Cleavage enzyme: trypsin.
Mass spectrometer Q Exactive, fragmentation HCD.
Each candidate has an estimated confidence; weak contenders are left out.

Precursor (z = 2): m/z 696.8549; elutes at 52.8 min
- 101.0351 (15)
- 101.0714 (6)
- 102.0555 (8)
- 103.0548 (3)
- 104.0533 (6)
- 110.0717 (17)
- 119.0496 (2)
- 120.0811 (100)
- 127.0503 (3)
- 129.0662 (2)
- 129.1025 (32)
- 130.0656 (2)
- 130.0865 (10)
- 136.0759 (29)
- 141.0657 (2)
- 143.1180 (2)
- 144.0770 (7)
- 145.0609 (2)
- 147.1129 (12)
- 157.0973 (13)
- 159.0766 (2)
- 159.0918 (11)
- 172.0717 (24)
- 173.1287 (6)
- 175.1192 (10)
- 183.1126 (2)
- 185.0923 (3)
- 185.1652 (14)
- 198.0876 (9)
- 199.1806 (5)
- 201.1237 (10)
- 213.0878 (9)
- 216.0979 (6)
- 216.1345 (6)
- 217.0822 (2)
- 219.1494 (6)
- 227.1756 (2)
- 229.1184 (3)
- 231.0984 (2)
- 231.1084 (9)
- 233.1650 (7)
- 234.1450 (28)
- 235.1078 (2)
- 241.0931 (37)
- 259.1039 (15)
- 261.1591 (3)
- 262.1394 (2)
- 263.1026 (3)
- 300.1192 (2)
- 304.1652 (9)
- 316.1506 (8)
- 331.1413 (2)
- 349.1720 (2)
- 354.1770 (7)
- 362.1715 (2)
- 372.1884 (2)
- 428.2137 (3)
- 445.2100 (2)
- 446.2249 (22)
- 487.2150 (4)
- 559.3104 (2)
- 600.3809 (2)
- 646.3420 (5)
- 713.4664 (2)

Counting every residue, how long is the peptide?
13 residues long.

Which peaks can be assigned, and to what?
147.1129 = y1, 234.1450 = y2, 349.1720 = y3, 446.2249 = y4, 559.3104 = y5, 646.3420 = y6, 101.0351 = b1, 172.0717 = b2, 259.1039 = b3, 372.1884 = b4, 487.2150 = b5, 129.1025 = y1-H2O, 130.0865 = y1-NH3, 216.1345 = y2-H2O, 428.2137 = y4-H2O, 241.0931 = b3-H2O, 354.1770 = b4-H2O, 144.0770 = a2, 231.1084 = a3, 141.0657 = AS-H2O internal, 159.0766 = AS internal, 173.1287 = SL-CO internal, 183.1126 = SL-H2O internal, 185.0923 = PD-CO internal, 201.1237 = SL internal, 213.0878 = PD internal, 229.1184 = LD internal, 233.1650 = FI-CO internal, 235.1078 = DF-CO internal, 261.1591 = FI internal, 263.1026 = DF internal, 300.1192 = PDS internal, 316.1506 = SLD internal, 120.0811 = imm. F

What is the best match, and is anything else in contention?
1. [Carbamyl]-GASLDFISLPDSK (90%)

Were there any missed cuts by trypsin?
Missed sites: 0.

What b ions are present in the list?
b1, b2, b3, b4 and b5.

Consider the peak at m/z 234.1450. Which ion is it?
m/z 234.1450 represents y2, namely the last 2 residues (SK), charge 1+.